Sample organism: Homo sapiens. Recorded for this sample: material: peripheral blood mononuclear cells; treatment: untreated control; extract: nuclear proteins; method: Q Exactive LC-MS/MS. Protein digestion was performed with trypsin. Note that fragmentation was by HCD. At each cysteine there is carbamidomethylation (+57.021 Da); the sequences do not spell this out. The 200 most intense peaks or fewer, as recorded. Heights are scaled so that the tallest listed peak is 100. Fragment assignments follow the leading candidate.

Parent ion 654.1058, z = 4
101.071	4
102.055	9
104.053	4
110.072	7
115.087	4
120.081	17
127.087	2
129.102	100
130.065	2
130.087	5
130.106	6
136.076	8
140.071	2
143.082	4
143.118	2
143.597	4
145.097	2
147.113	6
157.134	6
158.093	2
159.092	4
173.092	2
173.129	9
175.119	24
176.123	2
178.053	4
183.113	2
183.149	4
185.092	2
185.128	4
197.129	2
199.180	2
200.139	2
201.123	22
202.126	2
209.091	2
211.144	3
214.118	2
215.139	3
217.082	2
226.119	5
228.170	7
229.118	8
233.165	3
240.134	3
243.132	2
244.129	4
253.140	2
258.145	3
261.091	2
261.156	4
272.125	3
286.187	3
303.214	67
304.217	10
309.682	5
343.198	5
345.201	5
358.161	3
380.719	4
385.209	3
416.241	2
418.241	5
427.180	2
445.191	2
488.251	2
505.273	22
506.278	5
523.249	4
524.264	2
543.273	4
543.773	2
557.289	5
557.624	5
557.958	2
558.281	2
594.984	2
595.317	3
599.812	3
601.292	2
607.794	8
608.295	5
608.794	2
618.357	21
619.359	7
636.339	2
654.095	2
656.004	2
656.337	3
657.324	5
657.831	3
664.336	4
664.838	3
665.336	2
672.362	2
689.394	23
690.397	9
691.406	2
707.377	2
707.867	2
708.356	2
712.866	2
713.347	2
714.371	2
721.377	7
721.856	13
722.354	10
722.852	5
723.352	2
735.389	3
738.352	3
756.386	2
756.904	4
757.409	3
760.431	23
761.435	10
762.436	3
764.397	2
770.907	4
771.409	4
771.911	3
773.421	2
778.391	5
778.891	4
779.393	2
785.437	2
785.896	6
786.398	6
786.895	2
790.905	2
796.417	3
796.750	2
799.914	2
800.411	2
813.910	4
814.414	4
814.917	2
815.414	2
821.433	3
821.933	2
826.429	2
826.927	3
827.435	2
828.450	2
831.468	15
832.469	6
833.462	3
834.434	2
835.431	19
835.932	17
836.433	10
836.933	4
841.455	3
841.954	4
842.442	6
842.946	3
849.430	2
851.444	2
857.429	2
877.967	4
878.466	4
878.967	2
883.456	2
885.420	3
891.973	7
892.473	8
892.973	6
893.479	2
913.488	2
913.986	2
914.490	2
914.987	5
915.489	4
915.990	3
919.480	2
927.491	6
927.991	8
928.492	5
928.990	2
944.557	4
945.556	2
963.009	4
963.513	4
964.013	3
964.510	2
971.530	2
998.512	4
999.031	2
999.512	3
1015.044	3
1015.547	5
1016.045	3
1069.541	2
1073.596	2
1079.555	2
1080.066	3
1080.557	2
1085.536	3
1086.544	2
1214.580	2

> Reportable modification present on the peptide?
Nope.

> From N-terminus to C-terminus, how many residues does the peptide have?
23 residues long.

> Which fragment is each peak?
immonium E (102.055) | immonium H (110.072) | int. AA-CO (115.087) | immonium F (120.081) | int. AA (143.082) | y2-NH3++ (143.597) | int. LA-CO (157.134) | y1-NH3 (158.093) | int. SL-CO (173.129) | y1 (175.119) | y1 isotope (176.123) | int. SL-H2O (183.113) | int. LA (185.128) | int. SL (201.123) | int. SL isotope (202.126) | b2-NH3 (211.144) | int. AAA (214.118) | int. LE-CO (215.139) | int. ES (217.082) | b2 (228.170) | int. DL (229.118) | int. LE (243.132) | int. KD (244.129) | y4++ (253.140) | y2-NH3 (286.187) | y2 (303.214) | y2 isotope (304.217) | y5++ (309.682) | b3 (343.198) | y6++ (345.201) | int. DLE (358.161) | y7++ (380.719) | int. ELAA (385.209) | y8++ (416.241) | y3 (418.241) | int. DLES (445.191) | y4-NH3 (488.251) | y4 (505.273) | y4 isotope (506.278) | b14+++ (557.289) | b14+++ isotope (557.624) | b14+++ 2nd isotope (557.958) | b15+++ (594.984) | b15+++ isotope (595.317) | y5 (618.357) | y5 isotope (619.359) | b6 (672.362) | y6 (689.394) | y6 isotope (690.397) | y6 2nd isotope (691.406) | b12-NH3++ (712.866) | b12++ (721.377) | y7 (760.431) | y7 isotope (761.435) | y7 2nd isotope (762.436) | b13++ (770.907) | b13++ isotope (771.409) | b13++ 2nd isotope (771.911) | b7 (785.437) | b14-H2O++ (826.429) | b14-H2O++ isotope (826.927) | b14-H2O++ 2nd isotope (827.435) | y8 (831.468) | y8 isotope (832.469) | b14++ (835.431) | b14++ isotope (835.932) | b14++ 2nd isotope (836.433) | b14++ 3rd isotope (836.933) | y15++ (841.455) | y15++ isotope (841.954) | b15-NH3++ (883.456) | b15++ (891.973) | b15++ isotope (892.473) | b15++ 2nd isotope (892.973) | b15++ 3rd isotope (893.479) | y16++ (914.987) | y16++ isotope (915.489) | y16++ 2nd isotope (915.990) | b16++ (927.491) | b16++ isotope (927.991) | b16++ 2nd isotope (928.492) | b16++ 3rd isotope (928.990) | y9 (944.557) | y9 isotope (945.556) | b17++ (963.009) | b17++ isotope (963.513) | b17++ 2nd isotope (964.013) | b17++ 3rd isotope (964.510) | y17++ (971.530) | y18++ (1015.044) | y18++ isotope (1015.547) | y18++ 2nd isotope (1016.045) | y10 (1073.596)

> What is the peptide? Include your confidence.
#1 VKDLESLFHRSEVELAAALSDKR, high

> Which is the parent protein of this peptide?
Lamin-B2 (LMNB2, Q03252), residues 149 to 171.